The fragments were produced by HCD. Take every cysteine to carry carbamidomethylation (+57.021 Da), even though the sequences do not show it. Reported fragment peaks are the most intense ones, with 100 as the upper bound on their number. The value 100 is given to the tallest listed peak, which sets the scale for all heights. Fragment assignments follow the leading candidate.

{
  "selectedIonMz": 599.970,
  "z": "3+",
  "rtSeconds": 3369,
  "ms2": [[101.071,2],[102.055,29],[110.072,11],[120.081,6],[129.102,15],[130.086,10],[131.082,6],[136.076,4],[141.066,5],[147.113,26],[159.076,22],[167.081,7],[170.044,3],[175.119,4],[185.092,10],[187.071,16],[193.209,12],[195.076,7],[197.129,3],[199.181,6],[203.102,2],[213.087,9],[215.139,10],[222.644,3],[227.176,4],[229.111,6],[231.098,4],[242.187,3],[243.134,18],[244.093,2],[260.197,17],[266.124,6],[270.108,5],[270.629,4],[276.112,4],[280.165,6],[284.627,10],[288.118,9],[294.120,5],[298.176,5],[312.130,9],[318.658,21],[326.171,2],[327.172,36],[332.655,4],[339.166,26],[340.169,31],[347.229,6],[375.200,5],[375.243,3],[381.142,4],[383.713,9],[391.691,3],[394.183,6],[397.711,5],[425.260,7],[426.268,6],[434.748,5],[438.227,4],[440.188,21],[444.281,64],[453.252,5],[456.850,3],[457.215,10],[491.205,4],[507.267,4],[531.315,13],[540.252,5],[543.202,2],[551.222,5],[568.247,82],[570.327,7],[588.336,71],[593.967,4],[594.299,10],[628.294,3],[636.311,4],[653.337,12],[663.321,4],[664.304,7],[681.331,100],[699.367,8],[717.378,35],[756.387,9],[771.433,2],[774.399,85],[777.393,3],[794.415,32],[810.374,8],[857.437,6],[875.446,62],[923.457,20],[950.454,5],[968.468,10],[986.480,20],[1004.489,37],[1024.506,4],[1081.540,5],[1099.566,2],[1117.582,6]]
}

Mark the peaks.
147.11	y1
260.20	y2
347.23	y3
444.28	y4
222.64	y4 2+
531.32	y5
588.34	y6
717.38	y7
774.40	y8
875.45	y9
438.23	y9 2+
1004.49	y10
1117.58	y11
312.13	b3
440.19	b4
568.25	b5
284.63	b5 2+
681.33	b6
794.42	b7
397.71	b7 2+
923.46	b8
1024.51	b9
129.10	y1-H2O
130.09	y1-NH3
242.19	y2-H2O
426.27	y4-H2O
570.33	y6-H2O
699.37	y7-H2O
756.39	y8-H2O
857.44	y9-H2O
986.48	y10-H2O
1099.57	y11-H2O
294.12	b3-H2O
551.22	b5-NH3
276.11	b5-NH3 2+
663.32	b6-H2O
664.30	b6-NH3
332.66	b6-NH3 2+
777.39	b7-NH3
540.25	a5
653.34	a6
593.97	prec-H2O 3+
594.30	prec-NH3 3+
131.08	int(TG-CO)
141.07	int(TG-H2O)
159.08	int(TG)
167.08	int(SP-H2O)
185.09	int(SP)
187.07	int(GE)
199.18	int(IL-CO)
203.10	int(ET-CO)
213.09	int(ET-H2O)
215.14	int(LE-CO)
227.18	int(IL)
231.10	int(ET)
243.13	int(LE)
244.09	int(GEG)
266.12	int(HQ)
270.11	int(ETG-H2O)
280.17	int(PSL-H2O)
288.12	int(ETG)
298.18	int(PSL)
394.18	int(HQQ)
507.27	int(HQQI)
101.07	imm Q
102.06	imm E
110.07	imm H

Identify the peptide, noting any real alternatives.
SSHQQILETGEGSPSLK (prob. 99%)

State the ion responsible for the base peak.
The identity of the m/z 681.331 peak is b6: the first 6 residues (SSHQQI), charge 1+.

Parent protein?
Kallistatin (SERPINA4, P29622), residues 34 to 50.

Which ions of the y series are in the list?
y1, y2, y3, y4, y5, y6, y7, y8, y9, y10 and y11.